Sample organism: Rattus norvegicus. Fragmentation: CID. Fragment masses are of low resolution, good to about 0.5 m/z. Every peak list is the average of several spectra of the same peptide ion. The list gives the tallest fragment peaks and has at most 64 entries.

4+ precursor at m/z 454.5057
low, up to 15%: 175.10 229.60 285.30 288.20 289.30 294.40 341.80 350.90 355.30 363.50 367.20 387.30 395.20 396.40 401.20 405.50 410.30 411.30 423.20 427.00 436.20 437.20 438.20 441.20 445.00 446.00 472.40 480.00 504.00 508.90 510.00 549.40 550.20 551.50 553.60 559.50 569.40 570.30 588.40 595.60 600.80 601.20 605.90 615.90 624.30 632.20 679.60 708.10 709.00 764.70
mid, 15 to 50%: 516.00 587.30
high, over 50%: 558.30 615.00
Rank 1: KVTKEEWDVIEGLIR (confidence 99%)
Formula: C82H135N21O25; Explained intensity: 73%; Backbone bonds with an ion: 7 of 14; Protein match: 2,4-dienoyl-CoA reductase [(3E)-enoyl-CoA-producing], mitochondrial (Decr1, Q64591); Location: 316-330; Residues the ladder does not order: K1-D8
Ions assigned:
* 175.10 = y1
* 288.20 = y2
* 350.90 = y6²⁺
* 401.20 = y3
* 410.30 = b10³⁺
* 441.20 = y4-NH3
* 508.90 = b8²⁺
* 558.30 = b9²⁺
* 587.30 = y5
* 588.40 = y5+i
* 615.00 = b10²⁺
* 679.60 = b11²⁺
* 708.10 = b12²⁺